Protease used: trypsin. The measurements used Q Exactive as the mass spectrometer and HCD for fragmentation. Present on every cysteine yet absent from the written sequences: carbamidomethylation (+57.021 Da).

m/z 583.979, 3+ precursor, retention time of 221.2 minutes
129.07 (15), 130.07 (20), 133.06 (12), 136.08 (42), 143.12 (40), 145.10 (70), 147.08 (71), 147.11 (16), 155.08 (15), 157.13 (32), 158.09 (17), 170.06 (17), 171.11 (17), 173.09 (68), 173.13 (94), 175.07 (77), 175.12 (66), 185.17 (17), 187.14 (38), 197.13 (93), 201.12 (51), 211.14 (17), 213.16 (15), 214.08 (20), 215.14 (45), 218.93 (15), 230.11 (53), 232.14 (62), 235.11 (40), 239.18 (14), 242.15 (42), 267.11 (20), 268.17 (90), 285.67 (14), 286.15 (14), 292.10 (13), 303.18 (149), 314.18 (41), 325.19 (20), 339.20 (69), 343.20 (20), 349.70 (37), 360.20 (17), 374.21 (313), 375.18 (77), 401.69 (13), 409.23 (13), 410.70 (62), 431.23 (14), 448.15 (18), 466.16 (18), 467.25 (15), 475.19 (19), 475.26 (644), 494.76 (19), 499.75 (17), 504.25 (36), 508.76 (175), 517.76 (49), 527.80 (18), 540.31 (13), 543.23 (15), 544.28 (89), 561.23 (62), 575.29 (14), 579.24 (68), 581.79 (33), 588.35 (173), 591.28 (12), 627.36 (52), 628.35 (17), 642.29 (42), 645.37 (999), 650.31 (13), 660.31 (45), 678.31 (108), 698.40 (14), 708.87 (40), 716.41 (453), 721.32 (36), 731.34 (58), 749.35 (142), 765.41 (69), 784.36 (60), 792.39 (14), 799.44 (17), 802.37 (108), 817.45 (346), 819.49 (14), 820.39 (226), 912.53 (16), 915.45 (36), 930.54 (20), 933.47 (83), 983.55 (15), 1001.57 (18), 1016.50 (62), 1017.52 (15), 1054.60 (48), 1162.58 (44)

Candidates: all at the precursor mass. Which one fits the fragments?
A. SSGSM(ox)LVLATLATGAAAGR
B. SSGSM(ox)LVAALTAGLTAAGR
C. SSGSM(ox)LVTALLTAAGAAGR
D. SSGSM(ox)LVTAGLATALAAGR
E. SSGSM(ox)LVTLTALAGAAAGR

Best fit: B
Match counts for b and y ions: 9 for A, 20 for B, 10 for C, 9 for D and 9 for E.

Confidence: 99%
Annotated peaks: 175.12 [y1], 232.14 [y2], 303.18 [y3], 374.21 [y4], 475.26 [y5], 588.35 [y6], 645.37 [y7], 716.41 [y8], 817.45 [y9], 409.23 [y9++], 930.54 [y10], 1001.57 [y11], 175.07 [b2], 466.16 [b5], 579.24 [b6], 678.31 [b7], 749.35 [b8], 820.39 [b9], 933.47 [b10], 1162.58 [b13], 158.09 [y1-NH3], 286.15 [y3-NH3], 285.67 [y6-H2O++], 627.36 [y7-H2O], 628.35 [y7-NH3], 314.18 [y7-H2O++], 698.40 [y8-H2O], 349.70 [y8-H2O++], 799.44 [y9-H2O], 912.53 [y10-H2O], 1054.60 [y12-H2O], 527.80 [y12-H2O++], 214.08 [b3-H2O], 448.15 [b5-H2O], 561.23 [b6-H2O], 660.31 [b7-H2O], 731.34 [b8-H2O], 802.37 [b9-H2O], 915.45 [b10-H2O], 1016.50 [b11-H2O], 147.08 [a2], 650.31 [a7], 792.39 [a9], 129.07 [internal AG], 143.12 [internal VA-CO], 145.10 [internal TA-CO], 155.08 [internal TA-H2O], 171.11 [internal VA], 173.09 [internal TA], 185.17 [internal LV-CO], 187.14 [internal LT-CO], 197.13 [internal LT-H2O], 213.16 [internal LV], 215.14 [internal LT], 230.11 [internal TAG], 242.15 [internal VAA], 292.10 [internal GSM(ox)], 343.20 [internal LTAG], 360.20 [internal M(ox)LV], 431.23 [internal M(ox)LVA]